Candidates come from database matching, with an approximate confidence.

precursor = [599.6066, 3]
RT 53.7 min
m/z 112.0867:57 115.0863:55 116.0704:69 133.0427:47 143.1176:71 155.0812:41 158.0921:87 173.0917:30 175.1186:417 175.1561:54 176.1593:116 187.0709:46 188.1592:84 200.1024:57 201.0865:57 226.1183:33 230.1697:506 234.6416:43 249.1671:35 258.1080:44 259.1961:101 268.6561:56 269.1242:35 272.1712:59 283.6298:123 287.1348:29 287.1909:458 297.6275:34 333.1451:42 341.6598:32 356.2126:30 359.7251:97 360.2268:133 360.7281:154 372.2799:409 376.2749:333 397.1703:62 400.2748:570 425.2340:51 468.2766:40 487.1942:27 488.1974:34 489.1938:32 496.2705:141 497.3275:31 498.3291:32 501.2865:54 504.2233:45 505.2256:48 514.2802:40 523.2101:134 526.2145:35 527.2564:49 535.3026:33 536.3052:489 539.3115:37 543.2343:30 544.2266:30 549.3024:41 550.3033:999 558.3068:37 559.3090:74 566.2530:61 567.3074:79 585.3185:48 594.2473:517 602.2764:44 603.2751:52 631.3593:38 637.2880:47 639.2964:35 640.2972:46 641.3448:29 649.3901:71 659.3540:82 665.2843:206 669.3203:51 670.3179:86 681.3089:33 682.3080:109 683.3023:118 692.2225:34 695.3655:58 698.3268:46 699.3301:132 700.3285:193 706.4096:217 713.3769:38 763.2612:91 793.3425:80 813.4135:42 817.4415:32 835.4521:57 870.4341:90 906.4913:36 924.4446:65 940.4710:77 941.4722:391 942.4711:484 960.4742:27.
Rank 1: [TMT6plex]-S[Phospho]GS[Phospho]AAQAEGLC[Carbamidomethyl]K[TMT6plex], confident, 99%
PTMs: a TMT 6/10/11-plex tag on the N-terminus, phosphorylation on S1, phosphorylation on S3, carbamidomethylation on C11 and a TMT 6/10/11-plex tag on K12 | Precursor mass error: -0.2 ppm | Intensity explained: 27% | Cleavages seen: 9 of 11 | From protein: Dol-P-Man:Man(5)GlcNAc(2)-PP-Dol alpha-1,3-mannosyltransferase (ALG3, Q92685) | Species: Homo sapiens | Residues the ladder does not order: G2-A4
Peaks accounted for: 133.0427 [Imm-C(cam)] | 230.1697 [tag ion] | 258.1080 [int AEG] | 268.6561 [y2++] | 356.2126 [b2-H3PO4] | 376.2749 [y1] | 397.1703 [b1] | 523.2101 [b3-H3PO4] | 536.3052 [y2] | 594.2473 [b4-H3PO4] | 649.3901 [y3] | 665.2843 [b5-H3PO4] | 692.2225 [b4] | 706.4096 [y4] | 763.2612 [b5] | 793.3425 [b6-H3PO4] | 817.4415 [y5-H2O] | 835.4521 [y5] | 906.4913 [y6]

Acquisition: Species: Homo sapiens. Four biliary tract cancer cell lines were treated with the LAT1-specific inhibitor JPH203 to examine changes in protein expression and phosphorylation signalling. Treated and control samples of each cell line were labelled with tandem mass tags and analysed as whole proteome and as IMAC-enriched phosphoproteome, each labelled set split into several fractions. Digestion of the proteins employed trypsin. The mass spectrometer was Q Exactive.